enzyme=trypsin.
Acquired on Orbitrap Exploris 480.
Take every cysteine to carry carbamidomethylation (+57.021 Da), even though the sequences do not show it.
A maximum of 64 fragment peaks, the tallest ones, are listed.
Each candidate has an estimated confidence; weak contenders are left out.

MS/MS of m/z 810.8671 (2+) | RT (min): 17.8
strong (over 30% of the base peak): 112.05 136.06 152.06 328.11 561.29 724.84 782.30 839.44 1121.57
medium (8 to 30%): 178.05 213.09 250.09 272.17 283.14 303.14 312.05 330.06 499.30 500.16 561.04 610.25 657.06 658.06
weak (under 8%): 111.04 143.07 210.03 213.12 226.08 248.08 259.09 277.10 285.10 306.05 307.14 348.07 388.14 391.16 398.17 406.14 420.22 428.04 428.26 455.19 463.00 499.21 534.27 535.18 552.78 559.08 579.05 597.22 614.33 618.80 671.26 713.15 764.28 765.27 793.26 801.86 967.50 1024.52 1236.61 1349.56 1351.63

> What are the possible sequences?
{"GDPDDPGQPQDAGVPR": 0.99}

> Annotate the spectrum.
213.09 [int DP]; 272.17 [y2]; 283.14 [int PGQ]; 328.11 [int DPD]; 398.17 [int DPGQ]; 420.22 [y8^2]; 428.26 [y4]; 499.30 [y5]; 500.16 [b5]; 552.78 [y11-NH3^2]; 561.29 [y11^2]; 597.22 [b6]; 610.25 [int PDDPGQ]; 614.33 [y6]; 618.80 [y12^2]; 724.84 [y14^2]; 764.28 [b8-H2O]; 765.27 [b8-NH3]; 782.30 [b8]; 801.86 [precursor-H2O^2]; 839.44 [y8]; 967.50 [y9]; 1024.52 [y10]; 1121.57 [y11]; 1236.61 [y12]; 1349.56 [b14]; 1351.63 [y13]

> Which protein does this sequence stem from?
Retinoic acid receptor responder protein 1 (RARRES1, P49788), residues 41 to 56.

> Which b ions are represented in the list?
b5, b6, b8 and b14.

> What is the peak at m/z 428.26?
The signal at m/z 428.26 is annotated y4: the last 4 residues (GVPR), charge 1+.

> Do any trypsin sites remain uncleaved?
Missed sites: 0.